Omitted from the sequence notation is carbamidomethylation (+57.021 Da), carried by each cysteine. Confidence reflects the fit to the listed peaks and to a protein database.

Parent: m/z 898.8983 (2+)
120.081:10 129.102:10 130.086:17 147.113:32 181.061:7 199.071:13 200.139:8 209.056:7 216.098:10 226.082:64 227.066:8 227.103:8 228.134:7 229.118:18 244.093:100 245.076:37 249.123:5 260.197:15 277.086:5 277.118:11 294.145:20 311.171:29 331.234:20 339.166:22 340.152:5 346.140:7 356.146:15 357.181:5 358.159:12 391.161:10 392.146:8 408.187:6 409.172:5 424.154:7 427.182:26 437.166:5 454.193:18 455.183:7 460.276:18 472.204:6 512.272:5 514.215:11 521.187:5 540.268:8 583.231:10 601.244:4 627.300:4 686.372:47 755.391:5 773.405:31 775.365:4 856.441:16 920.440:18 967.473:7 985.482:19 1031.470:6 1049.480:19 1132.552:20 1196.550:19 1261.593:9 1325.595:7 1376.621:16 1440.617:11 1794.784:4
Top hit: ENIEEFDM[Oxidation]SPEEAIK, near certain
PTMs: oxidation on M8
Chemical formula: C76H117N17O31S
Calculated monoisotopic mass: 1795.7822 Da
Precursor error: -0.1 ppm
Share of listed intensity explained: 61%
Bonds covered: 9 of 14
Source protein: Armadillo repeat-containing protein 6 homolog isoform X1 (LOC113499232, A0A7E5W454)
Location: 16-30
Organism: Trichoplusia ni
Measured neutral mass: 1795.782 Da
Marked peaks: 120.081 [imm(F)] | 129.102 [y1-H2O] | 130.086 [y1-NH3] | 147.113 [y1] | 200.139 [int. NI-CO] | 216.098 [a2] | 226.082 [b2-H2O] | 227.066 [b2-NH3] | 227.103 [int. PE] | 228.134 [int. NI] | 244.093 [b2] | 249.123 [int. EF-CO] | 260.197 [y2] | 277.118 [int. EF] | 331.234 [y3] | 339.166 [b3-H2O] | 340.152 [b3-NH3] | 356.146 [int. PEE] | 357.181 [b3] | 392.146 [int. EFD] | 427.182 [int. PEEA] | 460.276 [y4] | 521.187 [int. EEFD] | 540.268 [int. PEEAI] | 686.372 [y6] | 755.391 [y7-H2O] | 773.405 [y7] | 856.441 [y8-CH4SO] | 920.440 [y8] | 1376.621 [y12-CH4SO] | 1440.617 [y12]

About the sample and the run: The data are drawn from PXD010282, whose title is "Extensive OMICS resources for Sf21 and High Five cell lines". Species in the dataset: Spodoptera frugiperda and Trichoplusia ni. The sample: strain: Sf21; material: cells; extract: tryptic peptides, high pH reversed-phase prefractionated; method: MaxQuant Andromeda peak list, HCD FTMS. Peptides were produced with trypsin as the protease. Peaks come from MaxQuant's processed lists, in which most multiply charged fragments are given as 1+.